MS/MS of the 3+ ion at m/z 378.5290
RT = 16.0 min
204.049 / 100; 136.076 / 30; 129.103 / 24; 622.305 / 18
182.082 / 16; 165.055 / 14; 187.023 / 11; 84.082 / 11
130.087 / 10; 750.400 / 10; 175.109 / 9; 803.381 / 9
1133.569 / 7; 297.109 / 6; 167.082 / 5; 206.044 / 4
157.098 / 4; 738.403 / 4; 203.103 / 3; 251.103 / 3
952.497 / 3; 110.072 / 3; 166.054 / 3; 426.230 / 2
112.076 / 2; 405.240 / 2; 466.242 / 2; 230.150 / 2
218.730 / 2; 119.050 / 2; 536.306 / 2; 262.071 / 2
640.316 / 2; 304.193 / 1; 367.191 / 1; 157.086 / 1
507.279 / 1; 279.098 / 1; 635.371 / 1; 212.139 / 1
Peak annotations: immonium K-NH3 (84.08) | immonium H (110.07) | immonium Y (136.08) | b3-H2O++ (157.10) | a2 (175.11) | y1 (182.08) | b2 (203.10) | y2-H2O (279.10) | y2 (297.11) | y8++ (466.24) | b7 (738.40) | y7 (803.38) | b9 (952.50) | precursor (1133.57)
Best match: TTKGGRHVDY, 99%
Mods: none | Formula: C48H76N16O16 | Monoisotopic mass: 1132.5625 Da | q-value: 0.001 | Protein: DNA topoisomerase 2-beta (TOP2B, Q02880) | Protein positions: 340-349 | Protein's organism: Homo sapiens | Neutral mass: 1132.565 Da | Residues the ladder does not order: G4-H7

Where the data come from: Source organism: Homo sapiens. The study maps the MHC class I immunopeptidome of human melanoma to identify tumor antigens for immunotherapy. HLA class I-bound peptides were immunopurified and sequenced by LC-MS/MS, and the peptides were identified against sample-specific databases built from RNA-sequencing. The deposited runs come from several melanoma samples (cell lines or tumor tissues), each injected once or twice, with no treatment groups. Recorded for this sample: extract: MHC class I immunoprecipitated peptides. Sample preparation did not include digestion with a protease. Note that the instrument was orbitrap.